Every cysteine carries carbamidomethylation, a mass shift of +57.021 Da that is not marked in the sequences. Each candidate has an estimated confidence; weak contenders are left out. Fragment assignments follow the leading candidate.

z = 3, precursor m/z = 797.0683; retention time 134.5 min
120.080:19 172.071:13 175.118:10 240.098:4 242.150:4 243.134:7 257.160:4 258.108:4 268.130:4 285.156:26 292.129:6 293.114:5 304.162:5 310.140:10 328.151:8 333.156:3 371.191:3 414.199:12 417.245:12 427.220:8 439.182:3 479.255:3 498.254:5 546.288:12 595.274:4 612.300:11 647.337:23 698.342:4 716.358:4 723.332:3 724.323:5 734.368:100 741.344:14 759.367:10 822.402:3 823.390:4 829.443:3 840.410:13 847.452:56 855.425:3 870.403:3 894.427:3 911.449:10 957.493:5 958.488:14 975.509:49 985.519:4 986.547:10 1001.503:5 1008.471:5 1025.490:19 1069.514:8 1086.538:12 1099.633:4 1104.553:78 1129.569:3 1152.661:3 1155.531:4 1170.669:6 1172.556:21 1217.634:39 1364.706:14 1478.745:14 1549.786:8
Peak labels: 175.12: y1, 304.16: y2, 417.25: y3, 546.29: y4, 647.34: y5, 734.37: y6, 847.45: y7, 975.51: y8, 1104.55: y9, 1217.63: y10, 1364.71: y11, 1478.75: y12, 1549.79: y13, 172.07: b2, 285.16: b3, 414.20: b4, 612.30: b6, 741.34: b7, 840.41: b8, 911.45: b9, 1025.49: b10, 1172.56: b11, 716.36: y6-H2O, 829.44: y7-H2O, 957.49: y8-H2O, 958.49: y8-NH3, 479.26: y8-H2O^2, 1086.54: y9-H2O, 1129.57: y20-NH3^2, 268.13: b3-NH3, 595.27: b6-NH3, 723.33: b7-H2O, 822.40: b8-H2O, 823.39: b8-NH3, 894.43: b9-NH3, 1008.47: b10-NH3, 1155.53: b11-NH3, 257.16: a3, 240.10: int. EQ-H2O, 242.15: int. QL, 243.13: int. LE, 258.11: int. EQ, 310.14: int. EPT-H2O, 328.15: int. EPT, 333.16: int. ANF, 371.19: int. LEQ, 427.22: int. PTEV, 498.25: int. PTEVA, 120.08: F immonium
Shortlist:
- NGLEPTEVANFLEQLSTEIER	confident
PTMs: none | Molecular formula: C103H165N27O38 | Monoisotopic mass: 2388.1809 Da | Explained intensity: 90% | Cleavages seen: 18 of 20 | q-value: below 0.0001 | Stretches of unproven order: N1-G2, P5-T6

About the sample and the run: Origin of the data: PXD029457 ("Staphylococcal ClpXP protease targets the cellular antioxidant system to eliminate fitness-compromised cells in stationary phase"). Species sampled: Staphylococcus aureus. Proteolysis: trypsin. The spectra were recorded on Orbitrap Fusion Lumos.